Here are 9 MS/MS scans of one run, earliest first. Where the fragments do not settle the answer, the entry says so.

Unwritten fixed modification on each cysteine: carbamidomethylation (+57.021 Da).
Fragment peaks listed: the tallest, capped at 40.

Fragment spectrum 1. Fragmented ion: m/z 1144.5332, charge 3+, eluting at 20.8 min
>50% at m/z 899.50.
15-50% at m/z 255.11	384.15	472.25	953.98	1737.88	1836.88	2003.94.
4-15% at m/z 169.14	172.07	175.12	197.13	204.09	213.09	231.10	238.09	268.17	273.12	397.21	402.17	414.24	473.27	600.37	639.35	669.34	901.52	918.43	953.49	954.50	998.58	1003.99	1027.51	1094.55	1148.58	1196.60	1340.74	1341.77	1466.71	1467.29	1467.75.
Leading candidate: GNTEPVAELEATTDPAPCAS[Phospho]PSSAVPTTKPAER
Reliability: high
Next best: none
Marked peaks: 172.07 b2; 175.12 y1; 197.13 internal PV; 231.10 internal TE; 255.11 b3-H2O; 268.17 internal PVA; 273.12 b3; 384.15 b4-H2O; 397.21 internal EPVA; 402.17 b4; 472.25 y4; 669.34 b7; 899.50 y8; 918.43 y17(2+); 953.49 y19-H3PO4(2+); 953.98 y19-H3PO4(2+) iso1; 998.58 y9; 1340.74 y13; 1466.71 y29-H3PO4(2+); 1737.88 y17-H3PO4; 2003.94 y19

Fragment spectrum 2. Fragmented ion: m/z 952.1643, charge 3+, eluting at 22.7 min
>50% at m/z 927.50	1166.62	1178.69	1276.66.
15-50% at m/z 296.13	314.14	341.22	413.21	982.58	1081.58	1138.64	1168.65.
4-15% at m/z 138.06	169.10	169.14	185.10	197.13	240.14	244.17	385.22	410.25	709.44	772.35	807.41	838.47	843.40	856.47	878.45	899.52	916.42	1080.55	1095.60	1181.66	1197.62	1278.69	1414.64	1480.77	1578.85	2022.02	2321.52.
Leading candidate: LREELQSAPAAPSEVPVTTAVSLS[Phospho]PPK
Reliability: high
Next best: LREELQSAPAAPSEVPVTTAVS[Phospho]LSPPK - very low
Marked peaks for the leading candidate: 169.10 internal AP; 169.14 internal VP-CO; 185.10 internal PS; 197.13 internal VP; 240.14 internal APA; 244.17 y2; 314.14 internal PSE; 341.22 y3; 385.22 b6(2+); 410.25 y4-H3PO4; 709.44 y7-H3PO4; 807.41 y7; 838.47 b7-H2O; 856.47 b7; 878.45 y8; 927.50 b8; 982.58 y10-H3PO4; 1080.55 y10; 1095.60 b10; 1138.64 a11; 1166.62 b11; 1178.69 y12-H3PO4; 1276.66 y12; 1578.85 b15

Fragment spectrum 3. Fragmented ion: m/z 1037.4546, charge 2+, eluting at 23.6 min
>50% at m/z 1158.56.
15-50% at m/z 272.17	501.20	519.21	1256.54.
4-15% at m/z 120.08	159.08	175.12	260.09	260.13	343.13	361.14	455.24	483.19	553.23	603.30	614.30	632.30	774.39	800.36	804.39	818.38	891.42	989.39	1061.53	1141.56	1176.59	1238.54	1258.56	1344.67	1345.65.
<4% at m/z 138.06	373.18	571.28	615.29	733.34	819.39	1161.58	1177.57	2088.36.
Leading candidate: SATSGDIWPGLSAYDNS[Phospho]PR
Reliability: high
Next best: none
Marked peaks: 159.08 b2; 175.12 y1; 260.09 internal SGD; 260.13 b3; 272.17 y2; 361.14 internal TSGD; 373.18 internal SGDI; 455.24 y4-H3PO4; 501.20 b6-H2O; 519.21 b6; 632.30 b7; 733.34 y6-H3PO4; 800.36 b8-H2O; 804.39 y7-H3PO4; 818.38 b8; 891.42 y8-H3PO4; 989.39 y8; 1061.53 y10-H3PO4; 1158.56 y11-H3PO4; 1238.54 y11-H2O; 1256.54 y11; 1344.67 y12-H3PO4

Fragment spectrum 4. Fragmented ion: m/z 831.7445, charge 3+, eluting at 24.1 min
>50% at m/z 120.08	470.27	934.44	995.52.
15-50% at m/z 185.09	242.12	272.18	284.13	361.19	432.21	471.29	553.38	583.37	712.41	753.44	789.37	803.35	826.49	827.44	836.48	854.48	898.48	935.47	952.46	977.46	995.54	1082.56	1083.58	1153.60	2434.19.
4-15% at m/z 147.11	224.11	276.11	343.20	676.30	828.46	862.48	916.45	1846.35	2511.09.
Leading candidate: RLSIDS[Phospho]SLPSGFASPADELPPTR
Reliability: low
Next best: RLS[Phospho]IDSSLPSGFASPADELPPTR - very low; RLSIDSS[Phospho]LPSGFASPADELPPTR - very low
Marked peaks for the leading candidate: 120.08 Imm-F; 185.09 internal PS; 224.11 internal PSG-H2O; 242.12 internal PSG; 284.13 internal PAD; 470.27 y4; 583.37 y5; 712.41 y6; 789.37 b15-H2O(2+); 827.44 y7; 854.48 b8-H3PO4; 898.48 y8; 934.44 b8-H2O; 952.46 b8; 995.52 y9; 1082.56 y10; 1153.60 y11

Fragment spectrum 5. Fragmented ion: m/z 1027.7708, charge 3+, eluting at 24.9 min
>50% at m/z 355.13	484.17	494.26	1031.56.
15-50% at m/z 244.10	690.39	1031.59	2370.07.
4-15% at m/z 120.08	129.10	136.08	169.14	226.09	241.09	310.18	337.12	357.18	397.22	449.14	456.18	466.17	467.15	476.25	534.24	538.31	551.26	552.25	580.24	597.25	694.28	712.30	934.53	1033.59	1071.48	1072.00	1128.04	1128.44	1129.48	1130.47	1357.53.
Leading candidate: [Gln->pyro-Glu]-QENELDLGSDTADHGGCST[Phospho]PPFPVPSYK
Reliability: low
Next best: [Gln->pyro-Glu]-QENELDLGSDTADHGGCS[Phospho]TPPFPVPSYK - very low; [Gln->pyro-Glu]-QENELDLGS[Phospho]DTADHGGCSTPPFPVPSYK - very low
Marked peaks for the leading candidate: 120.08 Imm-F; 129.10 y1-H2O; 136.08 Imm-Y; 244.10 internal EN; 310.18 y2; 337.12 b3-H2O; 355.13 b3; 456.18 a4; 467.15 b4-NH3; 476.25 y4-H2O; 484.17 b4; 494.26 y4; 597.25 b5; 690.39 y6; 694.28 b6-H2O; 1031.56 y9

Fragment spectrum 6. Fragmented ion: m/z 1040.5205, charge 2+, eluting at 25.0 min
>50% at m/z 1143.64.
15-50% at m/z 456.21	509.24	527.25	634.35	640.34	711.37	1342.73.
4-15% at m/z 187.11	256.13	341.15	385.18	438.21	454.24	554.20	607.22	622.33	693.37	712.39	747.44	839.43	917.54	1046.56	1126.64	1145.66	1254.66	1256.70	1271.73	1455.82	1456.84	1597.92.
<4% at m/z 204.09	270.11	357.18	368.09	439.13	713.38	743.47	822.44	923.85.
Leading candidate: SVS[Phospho]EAALAQPEGLLGTDTLK
Reliability: high
Next best: S[Phospho]VSEAALAQPEGLLGTDTLK - very low
Marked peaks for the leading candidate: 187.11 b2; 256.13 b3-H3PO4; 439.13 internal S[Phospho]EAA; 456.21 b5-H3PO4; 527.25 b6-H3PO4; 554.20 b5; 607.22 b6-H2O; 634.35 y6; 640.34 b7-H3PO4; 711.37 b8-H3PO4; 747.44 y7; 839.43 b9-H3PO4; 917.54 y9; 1143.64 y11; 1254.66 y12-NH3; 1342.73 y13; 1455.82 y14

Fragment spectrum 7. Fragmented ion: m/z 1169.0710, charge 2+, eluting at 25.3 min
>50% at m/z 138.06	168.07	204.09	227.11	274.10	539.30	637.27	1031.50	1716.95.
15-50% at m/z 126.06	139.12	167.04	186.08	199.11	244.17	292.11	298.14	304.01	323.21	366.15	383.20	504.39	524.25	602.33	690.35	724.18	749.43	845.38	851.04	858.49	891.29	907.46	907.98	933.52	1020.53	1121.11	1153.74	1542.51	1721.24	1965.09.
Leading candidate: APEPEPGLDLSLSPSPLPES[Phospho]PK
Reliability: high
Next best: none
Marked peaks: 244.17 y2; 298.14 b3; 383.20 internal PGLD; 524.25 b5; 539.30 y5-H3PO4; 637.27 y5; 749.43 y7-H3PO4; 858.49 y17-H3PO4(2+); 907.46 y17(2+); 933.52 y9-H3PO4; 1020.53 y10-H3PO4; 1031.50 y9

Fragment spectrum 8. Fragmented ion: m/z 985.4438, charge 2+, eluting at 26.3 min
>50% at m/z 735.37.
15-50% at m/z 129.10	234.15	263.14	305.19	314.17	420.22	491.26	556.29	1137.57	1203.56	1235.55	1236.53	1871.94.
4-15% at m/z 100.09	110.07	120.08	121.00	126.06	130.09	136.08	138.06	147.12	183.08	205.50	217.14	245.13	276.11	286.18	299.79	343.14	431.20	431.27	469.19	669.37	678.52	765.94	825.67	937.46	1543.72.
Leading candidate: [Acetyl]-SAIQNLHS[Phospho]FDPFADASK
Reliability: high
Next best: none
Marked peaks: 110.07 Imm-H; 120.08 Imm-F; 129.10 y1-H2O; 130.09 y1-NH3; 147.12 y1; 183.08 b2-H2O; 217.14 internal PF-CO; 234.15 y2; 245.13 internal PF; 286.18 a3; 305.19 y3; 314.17 b3; 420.22 y4; 431.20 internal DPFA; 491.26 y5; 556.29 b5; 669.37 b6; 735.37 y7; 1137.57 b10-H3PO4; 1203.56 y11-H3PO4; 1235.55 b10

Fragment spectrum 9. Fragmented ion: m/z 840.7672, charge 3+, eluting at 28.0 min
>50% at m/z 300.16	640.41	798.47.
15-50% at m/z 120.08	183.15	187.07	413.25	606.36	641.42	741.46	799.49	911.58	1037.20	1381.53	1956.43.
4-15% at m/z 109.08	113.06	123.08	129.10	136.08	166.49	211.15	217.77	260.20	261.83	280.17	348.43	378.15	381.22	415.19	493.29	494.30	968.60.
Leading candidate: GELIPIS[Phospho]PSTEFGGSGIGTPPSVLK
Reliability: low
Next best: GELIPISPS[Phospho]TEFGGSGIGTPPSVLK - very low; GELIPISPSTEFGGS[Phospho]GIGTPPSVLK - very low; GELIPISPST[Phospho]EFGGSGIGTPPSVLK - very low
Marked peaks for the leading candidate: 120.08 Imm-F; 129.10 y1-H2O; 187.07 b2; 260.20 y2; 300.16 b3; 378.15 internal PIS[Phospho]; 413.25 b4; 494.30 internal PPSVL; 640.41 y6; 741.46 y7; 798.47 y8; 911.58 y9; 968.60 y10

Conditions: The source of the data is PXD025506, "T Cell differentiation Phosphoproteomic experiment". Source organism: Mus musculus. Sample details: strain: D10.G4.1 T cell line; material: CD4+ T cells; time: 10 min; medium: RPMI 1640 with 10% fetal bovine serum and IL-2; extract: Fe-NTA phosphopeptide enrichment of tryptic digest. Cleaved with trypsin. Instrument = Q Exactive HF.